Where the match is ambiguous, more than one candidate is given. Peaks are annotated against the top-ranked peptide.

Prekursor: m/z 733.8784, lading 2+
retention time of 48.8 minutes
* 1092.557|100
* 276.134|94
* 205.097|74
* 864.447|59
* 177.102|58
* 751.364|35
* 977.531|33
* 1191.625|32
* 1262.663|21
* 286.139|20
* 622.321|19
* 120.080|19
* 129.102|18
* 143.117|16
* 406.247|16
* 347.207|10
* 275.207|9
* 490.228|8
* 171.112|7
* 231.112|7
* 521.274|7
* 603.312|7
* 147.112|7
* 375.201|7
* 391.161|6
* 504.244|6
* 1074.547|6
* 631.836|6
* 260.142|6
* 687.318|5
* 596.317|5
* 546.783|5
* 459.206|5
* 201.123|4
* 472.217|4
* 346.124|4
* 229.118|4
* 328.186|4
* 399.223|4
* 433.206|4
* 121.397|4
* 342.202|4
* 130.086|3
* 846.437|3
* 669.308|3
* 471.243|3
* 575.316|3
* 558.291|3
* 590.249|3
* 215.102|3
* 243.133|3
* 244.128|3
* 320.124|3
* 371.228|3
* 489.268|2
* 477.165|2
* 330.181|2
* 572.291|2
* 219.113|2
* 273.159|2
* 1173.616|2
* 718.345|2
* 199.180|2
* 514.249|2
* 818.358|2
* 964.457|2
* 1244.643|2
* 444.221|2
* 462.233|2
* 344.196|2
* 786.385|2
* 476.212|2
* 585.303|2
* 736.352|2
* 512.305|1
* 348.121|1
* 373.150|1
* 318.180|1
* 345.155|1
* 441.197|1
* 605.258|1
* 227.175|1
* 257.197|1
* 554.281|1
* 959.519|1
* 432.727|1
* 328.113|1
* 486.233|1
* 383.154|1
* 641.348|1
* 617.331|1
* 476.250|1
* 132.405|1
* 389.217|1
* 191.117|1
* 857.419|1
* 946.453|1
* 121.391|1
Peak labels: 147.112 (y1 +K); 275.207 (y2 +K); 406.247 (y3 +M); 521.274 (y4 +D); 622.321 (y5 +T); 751.364 (y6 +E); 864.447 (y7 +I); 432.727 (y7(2+)); 977.531 (y8 +I); 489.268 (y8(2+)); 1092.557 (y9 +D); 546.783 (y9(2+)); 1191.625 (y10 +V); 596.317 (y10(2+)); 1262.663 (y11 +A); 631.836 (y11(2+)); 205.097 (b2 +GF); 276.134 (b3 +A); 375.201 (b4 +V); 490.228 (b5 +D); 603.312 (b6 +I); 129.102 (y1-H2O); 130.086 (y1-NH3); 257.197 (y2-H2O); 389.217 (y3-NH3); 504.244 (y4-NH3); 846.437 (y7-H2O); 959.519 (y8-H2O); 1074.547 (y9-H2O); 1173.616 (y10-H2O); 1244.643 (y11-H2O); 472.217 (b5-H2O); 585.303 (b6-H2O); 177.102 (a2); 347.207 (a4); 462.233 (a5); 575.316 (a6); 143.117 (int. AV-CO); 171.112 (int. AV); 191.117 (int. FA-CO); 199.180 (int. II-CO); 201.123 (int. DI-CO); 215.102 (int. VD); 219.113 (int. FA); 227.175 (int. II); 229.118 (int. DI); 243.133 (int. IE); 260.142 (int. MK); 286.139 (int. AVD); 318.180 (int. FAV); 328.113 (int. ETD-H2O); 328.186 (int. VDI); 342.202 (int. DII); 346.124 (int. ETD); 348.121 (int. TDM); 399.223 (int. AVDI); 433.206 (int. FAVD); 459.206 (int. IETD); 471.243 (int. DIIE); 477.165 (int. ETDM); 120.080 (imm. F)
Suggested sequence: GFAVDIIETDMKK (confidence 0.99)
Mods: none
Monoisotopic mass: 1465.7487 Da
Mass error: -4.4 ppm
Backbone bonds with an ion: 11 of 12
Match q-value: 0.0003
Residues the ladder does not order: G1-F2

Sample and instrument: The study tests bulk oilseed protein isolates from rapeseed, cottonseed and soybean as cheap replacements for recombinant albumin in serum-free media for bovine muscle stem cells. The isolates were characterized by shotgun proteomics to relate their protein composition to their function in culture. The sample: organism: Brassica napus; material: rapeseed protein isolate; extract: alkaline extraction, acid precipitation, soluble at pH 7.2, ultrafiltration 3 kDa. Digestion enzyme: trypsin. Instrument = Orbitrap Exploris 480; fragmentation = HCD.